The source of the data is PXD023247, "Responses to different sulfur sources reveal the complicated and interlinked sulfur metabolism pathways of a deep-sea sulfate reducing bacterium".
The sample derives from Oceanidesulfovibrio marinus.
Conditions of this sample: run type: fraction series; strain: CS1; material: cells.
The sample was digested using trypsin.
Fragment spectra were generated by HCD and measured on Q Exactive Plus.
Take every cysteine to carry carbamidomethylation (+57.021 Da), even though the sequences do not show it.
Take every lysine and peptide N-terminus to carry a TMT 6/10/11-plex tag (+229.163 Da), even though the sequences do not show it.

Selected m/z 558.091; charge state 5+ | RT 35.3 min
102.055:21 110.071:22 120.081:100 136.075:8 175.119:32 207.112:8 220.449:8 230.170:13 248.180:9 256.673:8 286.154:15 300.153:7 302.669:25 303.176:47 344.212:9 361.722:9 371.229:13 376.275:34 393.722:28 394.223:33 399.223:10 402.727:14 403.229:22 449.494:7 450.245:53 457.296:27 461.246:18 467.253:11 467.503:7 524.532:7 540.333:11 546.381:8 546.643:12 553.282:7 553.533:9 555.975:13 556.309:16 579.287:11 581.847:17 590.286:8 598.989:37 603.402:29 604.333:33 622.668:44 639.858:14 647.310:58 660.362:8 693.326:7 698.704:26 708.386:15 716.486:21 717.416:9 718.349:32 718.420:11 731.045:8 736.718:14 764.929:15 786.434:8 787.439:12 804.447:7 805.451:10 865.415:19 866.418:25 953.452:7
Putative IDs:
1. NIGEYKDHIHEALDNEFQR (confident)
PTMs: only the fixed ones; Chemical formula: C117[13C]8H190N32[15N]2O38; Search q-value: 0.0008; Precursor neutral mass: 2785.419 Da; Stretches of unproven order: G3-D7
Fragment annotation: imm. E (102.06), imm. H (110.07), imm. F (120.08), imm. Y (136.08), y1 (175.12), tag ion (230.17), y2-NH3 (286.15), int. IGE (300.15), y2 (303.18), b1 (344.21), y3 (450.25), b2 (457.30), b10³⁺ (555.98), b10³⁺ isotope (556.31), y4 (579.29), b11³⁺ (598.99), b12³⁺ (622.67), b7²⁺ (639.86), b13³⁺ (660.36), y5 (693.33), b14³⁺ (698.70), b8²⁺ (708.39), b15³⁺ (736.72), b9²⁺ (764.93)